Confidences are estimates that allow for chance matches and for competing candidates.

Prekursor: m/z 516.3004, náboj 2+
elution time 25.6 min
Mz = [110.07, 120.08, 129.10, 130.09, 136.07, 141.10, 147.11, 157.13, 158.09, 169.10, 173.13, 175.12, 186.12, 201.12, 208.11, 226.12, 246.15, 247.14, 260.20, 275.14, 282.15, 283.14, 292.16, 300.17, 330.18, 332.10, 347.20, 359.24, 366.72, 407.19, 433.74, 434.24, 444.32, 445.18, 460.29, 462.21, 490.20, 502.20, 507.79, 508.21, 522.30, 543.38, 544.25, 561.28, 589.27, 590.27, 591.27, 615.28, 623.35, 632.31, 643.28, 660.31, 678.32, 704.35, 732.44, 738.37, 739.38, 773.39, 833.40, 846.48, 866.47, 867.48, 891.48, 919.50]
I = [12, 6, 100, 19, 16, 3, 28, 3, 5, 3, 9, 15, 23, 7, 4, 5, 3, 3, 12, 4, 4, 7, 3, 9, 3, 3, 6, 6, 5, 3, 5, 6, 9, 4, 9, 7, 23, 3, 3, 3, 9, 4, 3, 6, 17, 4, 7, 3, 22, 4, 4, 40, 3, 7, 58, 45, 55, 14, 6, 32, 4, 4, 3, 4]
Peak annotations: [(732.44, "y6"), (846.48, "y7"), (186.12, "b2"), (136.07, "immonium Y"), (175.12, "y1"), (522.30, "y4"), (300.17, "b3"), (283.14, "b3-17"), (359.24, "y3"), (158.09, "y1-17"), (366.72, "y6^2"), (282.15, "b3-18"), (507.79, "precursor-17^2"), (169.10, "b2-17"), (247.14, "b5-17^2")]
What it could be:
1. GKNPLYALR (prob. 0.99)
Mods: none; Molecular formula: C47H78N14O12; Calculated monoisotopic mass: 1030.5924 Da; Bonds covered: 5 of 8; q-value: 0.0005; From protein: Candidate alpha-glycosyltransferase Glycosyltransferase family 4 (Fjoh_0293, A5FN81); Position in protein: 210-218; Order not fixed by the main ion series: G1-K2, P4-L5, A7-L8

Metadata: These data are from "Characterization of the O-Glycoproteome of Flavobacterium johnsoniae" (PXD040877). This sample is of Flavobacterium johnsoniae UW101 origin. Recorded for this sample: strain: UW101; material: soluble fraction; extract: SDS-PAGE gel bands, trypsin digest. The proteins underwent trypsin digestion. Instrument of acquisition: Orbitrap Fusion Lumos.